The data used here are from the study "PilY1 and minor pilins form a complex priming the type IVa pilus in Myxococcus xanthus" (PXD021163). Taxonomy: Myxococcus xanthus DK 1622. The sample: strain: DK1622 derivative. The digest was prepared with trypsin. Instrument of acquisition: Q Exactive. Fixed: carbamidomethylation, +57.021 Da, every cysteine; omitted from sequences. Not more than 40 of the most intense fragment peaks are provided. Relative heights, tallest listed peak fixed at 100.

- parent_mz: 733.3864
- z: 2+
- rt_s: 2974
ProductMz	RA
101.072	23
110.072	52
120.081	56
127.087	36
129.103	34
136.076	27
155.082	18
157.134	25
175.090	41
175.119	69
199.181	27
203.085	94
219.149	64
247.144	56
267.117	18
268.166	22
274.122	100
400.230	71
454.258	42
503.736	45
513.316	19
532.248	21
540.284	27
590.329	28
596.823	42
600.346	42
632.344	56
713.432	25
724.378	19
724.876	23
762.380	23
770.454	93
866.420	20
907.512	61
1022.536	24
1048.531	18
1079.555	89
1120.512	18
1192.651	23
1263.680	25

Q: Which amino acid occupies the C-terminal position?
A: Arginine, R.

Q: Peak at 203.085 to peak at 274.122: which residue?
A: Between the peaks lies a gap of 71.037, matching alanine (A), for which the residue mass is 71.037.

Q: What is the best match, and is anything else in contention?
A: AMALGDHGLSLPQR
Posterior probability: 99%

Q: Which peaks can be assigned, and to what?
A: b3 274.122, b2 203.085, y7 770.454, y10 1079.555, y3 400.230, y1 175.119, y8 907.512, y12^2 632.344, Imm-H 110.072, y8^2 454.258, y11^2 596.823, y5 600.346, a2 175.090, y10^2 540.284, y12 1263.680, y6 713.432, y9 1022.536, parent-NH3^2 724.876, Imm-Q 101.072, y11 1192.651, b9 866.420, parent-H2O^2 724.378, y4 513.316, b11-H2O 1048.531

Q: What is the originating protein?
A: histidine kinase (MXAN_6688, Q1CXR8), residues 187 to 200.

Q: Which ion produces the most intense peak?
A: m/z 274.122 is b3: the first 3 residues (AMA), charge 1+.